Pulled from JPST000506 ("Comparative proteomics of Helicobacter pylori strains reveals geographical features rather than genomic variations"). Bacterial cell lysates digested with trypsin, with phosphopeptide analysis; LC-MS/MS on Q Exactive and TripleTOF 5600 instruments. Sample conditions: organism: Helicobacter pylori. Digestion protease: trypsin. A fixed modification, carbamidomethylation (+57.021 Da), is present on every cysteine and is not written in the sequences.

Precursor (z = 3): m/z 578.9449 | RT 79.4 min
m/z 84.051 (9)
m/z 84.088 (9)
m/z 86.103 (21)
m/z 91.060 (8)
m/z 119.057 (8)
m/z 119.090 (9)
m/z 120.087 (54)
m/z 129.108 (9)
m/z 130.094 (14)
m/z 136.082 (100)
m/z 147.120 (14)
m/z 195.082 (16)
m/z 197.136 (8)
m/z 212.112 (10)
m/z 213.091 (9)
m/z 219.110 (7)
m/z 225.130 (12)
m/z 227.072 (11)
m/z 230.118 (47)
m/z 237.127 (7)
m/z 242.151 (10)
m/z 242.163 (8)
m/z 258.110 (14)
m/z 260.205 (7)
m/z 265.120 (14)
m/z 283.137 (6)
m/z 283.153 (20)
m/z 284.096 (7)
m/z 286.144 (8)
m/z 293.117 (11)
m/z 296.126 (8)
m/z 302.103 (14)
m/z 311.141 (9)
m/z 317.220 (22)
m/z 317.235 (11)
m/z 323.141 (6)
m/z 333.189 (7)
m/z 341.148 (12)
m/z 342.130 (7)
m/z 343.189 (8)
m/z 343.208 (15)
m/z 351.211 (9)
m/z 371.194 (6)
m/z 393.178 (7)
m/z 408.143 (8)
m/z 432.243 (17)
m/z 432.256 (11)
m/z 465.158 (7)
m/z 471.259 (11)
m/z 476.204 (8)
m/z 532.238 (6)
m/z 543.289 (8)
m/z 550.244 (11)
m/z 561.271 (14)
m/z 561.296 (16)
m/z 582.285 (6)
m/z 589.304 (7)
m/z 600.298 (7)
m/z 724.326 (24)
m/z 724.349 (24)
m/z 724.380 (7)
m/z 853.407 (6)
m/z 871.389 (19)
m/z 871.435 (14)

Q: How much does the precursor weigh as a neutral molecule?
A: 1733.813 Da, obtained as 3 × (m/z − 1.00728).

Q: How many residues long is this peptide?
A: Number of residues: 14.

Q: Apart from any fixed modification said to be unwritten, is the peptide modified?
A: No reportable modification.

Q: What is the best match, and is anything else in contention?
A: TQLQETYFYEDGLK (0.99)

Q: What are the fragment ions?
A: 260.21 is y2; 317.22 is y3; 432.24 is y4; 561.30 is y5; 724.35 is y6; 871.44 is y7; 230.12 is b2; 343.19 is b3; 471.26 is b4; 600.30 is b5; 543.29 is y5-H2O; 853.41 is y7-H2O; 212.11 is b2-H2O; 213.09 is b2-NH3; 582.29 is b5-H2O; 286.14 is DGL internal; 302.10 is EDG internal; 371.19 is LQE internal; 408.14 is YED internal; 465.16 is YEDG internal

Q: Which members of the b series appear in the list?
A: b2, b3, b4 and b5.

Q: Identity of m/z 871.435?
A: Ion: y7. m/z: 871.435. Corresponds to the last 7 residues (FYEDGLK), charge 1+.

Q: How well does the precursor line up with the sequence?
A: The m/z calculates to 578.9456, so the error is -1.1 ppm.

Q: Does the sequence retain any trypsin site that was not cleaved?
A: The peptide contains none.